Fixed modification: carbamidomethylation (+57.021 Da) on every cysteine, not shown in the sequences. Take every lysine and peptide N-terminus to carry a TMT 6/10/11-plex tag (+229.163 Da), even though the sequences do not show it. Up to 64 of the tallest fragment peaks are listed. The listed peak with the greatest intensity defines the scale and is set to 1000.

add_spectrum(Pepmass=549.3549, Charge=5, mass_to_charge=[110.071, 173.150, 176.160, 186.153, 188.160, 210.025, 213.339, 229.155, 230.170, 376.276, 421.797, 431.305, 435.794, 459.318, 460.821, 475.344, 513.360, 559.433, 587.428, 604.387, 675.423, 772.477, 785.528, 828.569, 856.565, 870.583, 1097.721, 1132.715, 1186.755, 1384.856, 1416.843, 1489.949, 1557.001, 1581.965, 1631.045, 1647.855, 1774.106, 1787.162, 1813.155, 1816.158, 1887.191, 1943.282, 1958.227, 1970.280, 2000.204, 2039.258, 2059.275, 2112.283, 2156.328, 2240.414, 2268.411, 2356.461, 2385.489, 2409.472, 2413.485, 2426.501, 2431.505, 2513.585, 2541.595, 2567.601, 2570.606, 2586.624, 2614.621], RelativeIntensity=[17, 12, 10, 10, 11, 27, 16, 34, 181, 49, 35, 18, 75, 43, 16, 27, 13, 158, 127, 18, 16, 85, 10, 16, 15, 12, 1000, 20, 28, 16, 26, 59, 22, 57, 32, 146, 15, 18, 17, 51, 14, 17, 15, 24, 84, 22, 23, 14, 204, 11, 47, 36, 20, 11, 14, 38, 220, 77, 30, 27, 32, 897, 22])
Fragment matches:
y1	376.28
y2	475.34
y3	604.39
y4	675.42
y5	772.48
y7	1186.76
y9	1416.84
y10	1774.11
y11	1887.19
y12	1958.23
y13	2059.28
y14	2156.33
b1	587.43
b3	785.53
b4	856.57
b8	1557.00
b13	2268.41
a1	559.43
a4	828.57
a13	2240.41
cleaved tag	230.17
Suggested sequence: KPTAIKTEGKPAEVK 99%
Modifications: only the fixed ones
Monoisotopic mass: 2741.7393 Da
Precursor mass error: -0.4 ppm
Intensity explained: 25%
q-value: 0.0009
Measured neutral mass: 2741.738 Da
Order taken from the database: T7-E8, G9-K10

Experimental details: Organism: Homo sapiens. Sample details: material: esophageal biopsy; multiplexed: Barrett's esophagus, paired adjacent normal and non-Barrett's control biopsies. The digestion used trypsin. Spectra from Q Exactive HF-X. Note that fragments of known charge are reported as if singly charged.